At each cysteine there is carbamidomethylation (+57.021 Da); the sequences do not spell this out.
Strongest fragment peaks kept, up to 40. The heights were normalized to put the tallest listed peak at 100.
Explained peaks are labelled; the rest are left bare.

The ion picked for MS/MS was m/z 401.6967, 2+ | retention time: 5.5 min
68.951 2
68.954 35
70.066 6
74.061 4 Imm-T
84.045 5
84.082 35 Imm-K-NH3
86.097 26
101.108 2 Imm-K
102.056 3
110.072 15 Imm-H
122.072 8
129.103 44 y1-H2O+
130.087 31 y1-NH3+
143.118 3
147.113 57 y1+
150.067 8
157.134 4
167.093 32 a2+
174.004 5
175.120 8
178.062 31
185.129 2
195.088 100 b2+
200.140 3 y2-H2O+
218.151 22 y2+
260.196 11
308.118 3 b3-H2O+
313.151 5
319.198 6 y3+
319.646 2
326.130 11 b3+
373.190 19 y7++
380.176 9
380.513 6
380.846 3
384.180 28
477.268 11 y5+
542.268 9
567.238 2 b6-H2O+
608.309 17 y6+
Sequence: GHMSATAK
Reliability: 0.99
Modifications: none
Formula: C32H55N11O11S
Calculated mass: 801.3803 Da
Precursor mass error: -1.8 ppm
Intensity explained: 66%
From protein: Retinol-binding protein 4 (Rbp4, Q00724)
Protein's organism: Mus musculus
Order not shown by the fragments: S4-A5

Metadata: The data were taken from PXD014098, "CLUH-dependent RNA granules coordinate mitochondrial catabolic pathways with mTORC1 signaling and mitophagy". The sample was sourced from Mus musculus. Experimental condition: material: primary hepatocytes; genotype: liver-specific Cluh knockout. Protein digestion was performed with trypsin. Precursors were fragmented using HCD; instrument: Q Exactive.